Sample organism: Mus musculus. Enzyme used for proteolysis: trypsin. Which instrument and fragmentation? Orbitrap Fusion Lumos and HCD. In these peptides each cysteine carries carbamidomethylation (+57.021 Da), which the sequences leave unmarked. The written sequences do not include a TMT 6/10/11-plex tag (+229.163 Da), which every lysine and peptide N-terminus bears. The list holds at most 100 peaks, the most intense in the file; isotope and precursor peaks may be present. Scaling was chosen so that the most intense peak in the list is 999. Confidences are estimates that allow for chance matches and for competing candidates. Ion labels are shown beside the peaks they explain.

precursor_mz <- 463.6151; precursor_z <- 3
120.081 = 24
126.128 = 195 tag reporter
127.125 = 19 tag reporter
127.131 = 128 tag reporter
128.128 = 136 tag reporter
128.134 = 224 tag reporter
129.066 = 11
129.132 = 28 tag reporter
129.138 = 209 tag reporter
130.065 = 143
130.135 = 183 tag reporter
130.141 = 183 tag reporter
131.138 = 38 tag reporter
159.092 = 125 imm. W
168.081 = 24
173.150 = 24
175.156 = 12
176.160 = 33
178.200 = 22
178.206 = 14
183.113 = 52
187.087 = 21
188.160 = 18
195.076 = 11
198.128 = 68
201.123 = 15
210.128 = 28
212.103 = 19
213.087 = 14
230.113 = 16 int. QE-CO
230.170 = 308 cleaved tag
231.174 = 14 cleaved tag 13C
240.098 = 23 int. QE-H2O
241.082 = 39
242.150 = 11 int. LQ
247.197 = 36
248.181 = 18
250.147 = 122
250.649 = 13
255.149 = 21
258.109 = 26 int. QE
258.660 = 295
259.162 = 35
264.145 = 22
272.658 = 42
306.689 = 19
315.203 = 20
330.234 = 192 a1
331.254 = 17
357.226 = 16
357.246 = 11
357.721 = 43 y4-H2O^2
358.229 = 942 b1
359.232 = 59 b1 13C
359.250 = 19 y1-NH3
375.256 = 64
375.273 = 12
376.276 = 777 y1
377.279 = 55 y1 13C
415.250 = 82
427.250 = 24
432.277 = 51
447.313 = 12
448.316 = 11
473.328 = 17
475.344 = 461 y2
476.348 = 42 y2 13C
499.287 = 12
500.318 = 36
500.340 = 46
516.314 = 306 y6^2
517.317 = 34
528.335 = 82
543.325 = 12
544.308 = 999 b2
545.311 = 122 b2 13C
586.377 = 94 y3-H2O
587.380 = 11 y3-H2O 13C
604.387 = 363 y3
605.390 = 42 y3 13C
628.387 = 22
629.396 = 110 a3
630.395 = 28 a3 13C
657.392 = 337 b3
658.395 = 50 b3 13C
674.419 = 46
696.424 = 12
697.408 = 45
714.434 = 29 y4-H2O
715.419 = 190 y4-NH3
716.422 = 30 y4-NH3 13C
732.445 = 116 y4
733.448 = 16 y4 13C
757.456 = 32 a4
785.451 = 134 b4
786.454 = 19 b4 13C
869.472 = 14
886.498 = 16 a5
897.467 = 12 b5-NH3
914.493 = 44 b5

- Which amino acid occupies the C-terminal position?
  Lysine (K)

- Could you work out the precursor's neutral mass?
  In daltons, 1387.823, from (m/z − 1.00728) × 3.

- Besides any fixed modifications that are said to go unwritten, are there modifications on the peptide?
  No.

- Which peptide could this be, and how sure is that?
  QWLQEVK (0.99)

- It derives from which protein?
  Aspartate aminotransferase, mitochondrial (Got2, P05202), residues 339 to 345.

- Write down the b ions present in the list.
  b1, b2, b3, b4 and b5.